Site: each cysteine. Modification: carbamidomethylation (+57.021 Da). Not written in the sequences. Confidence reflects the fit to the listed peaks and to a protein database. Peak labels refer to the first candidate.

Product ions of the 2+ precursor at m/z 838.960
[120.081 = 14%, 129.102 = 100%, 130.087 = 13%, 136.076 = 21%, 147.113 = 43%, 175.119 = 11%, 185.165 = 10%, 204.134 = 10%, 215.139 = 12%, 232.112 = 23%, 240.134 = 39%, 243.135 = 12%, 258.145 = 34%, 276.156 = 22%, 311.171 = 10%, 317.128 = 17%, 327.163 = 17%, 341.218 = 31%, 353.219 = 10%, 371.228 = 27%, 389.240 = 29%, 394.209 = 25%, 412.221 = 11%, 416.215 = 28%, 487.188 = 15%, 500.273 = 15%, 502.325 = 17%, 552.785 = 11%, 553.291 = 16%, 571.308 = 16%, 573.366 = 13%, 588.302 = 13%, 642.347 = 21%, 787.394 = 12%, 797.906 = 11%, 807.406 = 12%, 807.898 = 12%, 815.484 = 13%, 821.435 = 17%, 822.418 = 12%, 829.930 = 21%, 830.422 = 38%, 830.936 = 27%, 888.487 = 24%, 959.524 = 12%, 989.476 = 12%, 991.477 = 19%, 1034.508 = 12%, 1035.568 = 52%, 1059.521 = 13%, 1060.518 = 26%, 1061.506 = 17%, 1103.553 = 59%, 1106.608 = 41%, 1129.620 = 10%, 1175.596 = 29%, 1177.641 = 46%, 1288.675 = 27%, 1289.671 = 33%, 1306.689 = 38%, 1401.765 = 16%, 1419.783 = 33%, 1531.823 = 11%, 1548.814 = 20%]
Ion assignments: 147.11 (y1 +K), 276.16 (y2 +E), 389.24 (y3 +L), 502.33 (y4 +L), 573.37 (y5 +A), 815.48 (y7 +EL), 1035.57 (y9 +GY), 1106.61 (y10 +A), 1177.64 (y11 +A), 1306.69 (y12 +E), 1419.78 (y13 +I), 1548.81 (y14 +E), 258.15 (b2 +KE), 371.23 (b3 +I), 500.27 (b4 +E), 571.31 (b5 +A), 642.35 (b6 +A), 991.48 (b9 +GYE), 552.79 (b10^2+ +L), 1175.60 (b11 +A), 588.30 (b11^2+), 1288.68 (b12 +L), 1401.77 (b13 +L), 129.10 (y1-18), 130.09 (y1-17), 1289.67 (y12-17), 240.13 (b2-18), 353.22 (b3-18), 215.14 (int(EI-28)), 243.14 (int(EI)), 136.08 (immonium Y)
Possible sequences:
* KEIEAAGYELALLEK - confident
Formula: C76H125N17O25
Share of listed intensity explained: 58%
Bonds covered: 13 of 14
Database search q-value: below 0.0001
Residues whose order the peaks leave open: G7-Y8

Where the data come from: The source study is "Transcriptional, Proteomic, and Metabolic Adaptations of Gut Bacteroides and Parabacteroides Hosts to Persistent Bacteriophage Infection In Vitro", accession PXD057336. The protease here was trypsin. MS2 spectra: HCD, acquired on Orbitrap Exploris 480.